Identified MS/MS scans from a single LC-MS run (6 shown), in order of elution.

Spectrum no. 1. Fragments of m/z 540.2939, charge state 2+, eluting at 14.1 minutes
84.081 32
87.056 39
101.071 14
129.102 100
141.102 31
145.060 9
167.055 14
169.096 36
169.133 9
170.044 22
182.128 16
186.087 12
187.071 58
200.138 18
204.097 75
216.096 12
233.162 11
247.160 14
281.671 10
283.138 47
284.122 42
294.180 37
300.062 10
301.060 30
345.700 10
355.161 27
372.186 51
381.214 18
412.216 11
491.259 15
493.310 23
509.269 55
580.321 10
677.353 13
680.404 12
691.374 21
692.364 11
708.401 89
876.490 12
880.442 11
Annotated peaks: 708.401 b7 | 204.097 y2 | 187.071 y2-NH3 | 509.269 int. PPVSQ | 372.186 y4 | 283.138 int. PAN | 87.056 immonium N | 294.180 int. PPV | 169.096 int. AP | 84.081 immonium K-NH3 | 141.102 int. AP-CO | 355.161 y4-NH3 | 493.310 b5 | 691.374 b7-NH3 | 381.214 int. PPVS | 200.138 b2 | 182.128 b2-H2O | 247.160 b5++ | 101.071 immonium Q | 186.087 y2-H2O | 216.096 int. SQ | 680.404 a7 | 876.490 b9 | 412.216 int. PVSQ | 880.442 y9 | 281.671 b6-H2O++ | 345.700 b7-H2O++
Best hit: KAPPVSQPANA
Posterior probability: 90%
Other contenders: none close
Measured neutral mass: 1078.573 Da

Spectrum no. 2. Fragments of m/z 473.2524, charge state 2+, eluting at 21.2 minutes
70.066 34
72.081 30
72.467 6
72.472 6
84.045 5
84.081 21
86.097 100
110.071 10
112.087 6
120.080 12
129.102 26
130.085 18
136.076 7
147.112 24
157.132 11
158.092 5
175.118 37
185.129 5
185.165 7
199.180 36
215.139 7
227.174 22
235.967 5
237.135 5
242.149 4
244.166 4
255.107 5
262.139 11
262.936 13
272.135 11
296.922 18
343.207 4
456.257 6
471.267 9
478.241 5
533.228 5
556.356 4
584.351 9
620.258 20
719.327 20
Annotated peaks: 86.097 immonium L/I | 175.118 y1 | 199.180 a2 | 72.081 immonium V | 227.174 b2 | 719.327 y7 | 620.258 y6 | 272.135 y2-H2O | 112.087 immonium R-NH3 | 158.092 y1-NH3 | 84.045 immonium E-H2O | 533.228 y5
Best hit: LLVSGGEDR
Posterior probability: 99%
Other contenders: none close
Measured neutral mass: 944.490 Da

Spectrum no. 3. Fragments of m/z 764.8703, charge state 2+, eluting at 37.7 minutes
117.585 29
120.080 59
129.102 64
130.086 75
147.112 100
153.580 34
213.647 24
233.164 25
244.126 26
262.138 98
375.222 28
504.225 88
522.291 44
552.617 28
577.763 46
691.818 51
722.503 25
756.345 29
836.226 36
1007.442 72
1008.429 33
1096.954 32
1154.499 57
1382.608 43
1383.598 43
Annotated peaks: 147.112 y1 | 262.138 y2 | 504.225 b9++ | 130.086 y1-NH3 | 1007.442 b9 | 129.102 y1-H2O | 120.080 immonium F | 691.818 b12++ | 577.763 b10++ | 522.291 y4 | 375.222 y3 | 244.126 y2-H2O
Best hit: (pyro)-QTGHRDTVEFLDK
Posterior probability: 90%
Other contenders: none close
Measured neutral mass: 1527.726 Da

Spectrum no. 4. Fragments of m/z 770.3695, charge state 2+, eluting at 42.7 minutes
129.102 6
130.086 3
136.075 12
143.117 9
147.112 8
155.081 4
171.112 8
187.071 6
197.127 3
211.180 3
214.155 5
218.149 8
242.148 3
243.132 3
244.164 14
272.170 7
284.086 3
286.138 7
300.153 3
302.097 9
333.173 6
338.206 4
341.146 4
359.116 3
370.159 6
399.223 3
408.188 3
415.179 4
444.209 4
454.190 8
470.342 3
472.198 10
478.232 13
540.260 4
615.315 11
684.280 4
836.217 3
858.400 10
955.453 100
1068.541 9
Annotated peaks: 955.453 y11 | 478.232 y11++ | 615.315 y7 | 858.400 y10 | 472.198 b5 | 1068.541 y12 | 143.117 a2 | 302.097 int. DGE | 171.112 b2 | 454.190 b5-H2O | 286.138 b3 | 272.170 y2 | 187.071 int. GE | 444.209 a5 | 415.179 int. LDGE | 341.146 int. PGGE | 155.081 int. PG | 284.086 int. DGE-H2O | 243.132 int. EL | 300.153 int. GEL
Best hit: GLDGELPGGESGGAAPR
Posterior probability: 90%
Other contenders: none close
Measured neutral mass: 1538.724 Da

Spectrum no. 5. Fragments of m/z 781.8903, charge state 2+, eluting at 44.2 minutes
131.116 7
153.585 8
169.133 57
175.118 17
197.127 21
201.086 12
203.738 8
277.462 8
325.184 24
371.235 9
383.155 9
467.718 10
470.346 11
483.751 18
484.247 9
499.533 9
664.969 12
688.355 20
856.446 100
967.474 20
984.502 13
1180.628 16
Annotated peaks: 856.446 y8 | 169.133 int. PV-CO | 325.184 int. PVQ | 197.127 int. PV | 688.355 y6 | 967.474 y9-NH3 | 483.751 y9-H2O++ | 175.118 y1 | 1180.628 y11 | 984.502 y9 | 201.086 int. AE | 383.155 b4 | 484.247 y9-NH3++
Best hit: (pyro)-QAAEPVQPAPETVSR
Posterior probability: 90%
Other contenders: none close
Measured neutral mass: 1561.766 Da

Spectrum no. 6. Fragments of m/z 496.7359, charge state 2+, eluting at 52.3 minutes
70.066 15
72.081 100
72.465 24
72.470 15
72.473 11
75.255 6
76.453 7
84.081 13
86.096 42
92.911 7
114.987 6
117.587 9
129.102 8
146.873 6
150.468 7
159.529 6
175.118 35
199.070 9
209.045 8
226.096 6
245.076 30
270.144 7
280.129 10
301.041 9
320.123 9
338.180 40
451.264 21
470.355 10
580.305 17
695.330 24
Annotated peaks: 72.081 immonium V | 86.096 immonium L/I | 338.180 y2 | 175.118 y1 | 245.076 int. DE | 695.330 y5 | 451.264 y3 | 580.305 y4 | 280.129 b3-H2O | 199.070 b2 | 270.144 a3
Best hit: (pyro)-QSVDEIYR
Posterior probability: 99%
Other contenders: none close
Measured neutral mass: 991.457 Da

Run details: The sample comes from Nitrospira moscoviensis. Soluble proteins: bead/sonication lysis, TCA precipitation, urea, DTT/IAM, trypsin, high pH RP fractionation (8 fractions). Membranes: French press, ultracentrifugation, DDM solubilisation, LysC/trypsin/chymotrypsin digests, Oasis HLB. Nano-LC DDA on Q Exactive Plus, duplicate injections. Experimental condition: run type: fraction series; strain: M-1; genome: NZ_CP011801.1; material: cells; medium: NOB mineral salts medium with nitrite; setting: membrane bioreactor, steady state; extract: soluble protein fraction, high pH reversed-phase fractionated; fraction: high pH fraction 2. Protease: trypsin.